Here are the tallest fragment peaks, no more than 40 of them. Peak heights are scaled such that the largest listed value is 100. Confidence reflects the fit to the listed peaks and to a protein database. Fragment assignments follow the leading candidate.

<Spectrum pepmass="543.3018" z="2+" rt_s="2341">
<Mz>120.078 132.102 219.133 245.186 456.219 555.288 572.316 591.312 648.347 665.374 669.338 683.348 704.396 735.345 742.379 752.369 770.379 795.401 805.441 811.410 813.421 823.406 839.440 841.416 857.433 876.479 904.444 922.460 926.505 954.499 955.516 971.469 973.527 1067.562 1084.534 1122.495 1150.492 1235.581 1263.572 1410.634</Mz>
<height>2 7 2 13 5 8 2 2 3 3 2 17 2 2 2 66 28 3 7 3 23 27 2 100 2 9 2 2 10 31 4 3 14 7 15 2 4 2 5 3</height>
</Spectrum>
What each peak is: 132.102 y1 +L, 245.186 y2 +L, 456.219 b4, 555.288 b5 +V, 683.348 b6 +Q, 770.379 b7 +S, 841.416 b8 +A, 954.499 b9 +L, 752.369 b7-H2O, 823.406 b8-H2O, 742.379 a7, 813.421 a8, 926.505 a9
Best match: RPSDVQSALL, 99%
PTMs: none
Chemical formula: C46H80N14O16
Share of listed intensity explained: 76%
Bond coverage: 6 of 9
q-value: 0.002
Protein's organism: Homo sapiens
Order taken from the database: R1-D4

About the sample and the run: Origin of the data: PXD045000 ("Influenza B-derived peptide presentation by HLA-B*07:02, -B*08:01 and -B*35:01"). The sample was prepared from Homo sapiens. Sample conditions: strain: C1R.B*07:02; material: B-lymphoblastoid cells; genotype: transfected with HLA-B*07:02; treatment: uninfected; extract: HLA class I peptides immunopurified with W6/32 antibody; fraction: pool 6. Keep in mind that nobody digested this sample with a protease before measuring it. Instrument for these spectra: Q Exactive.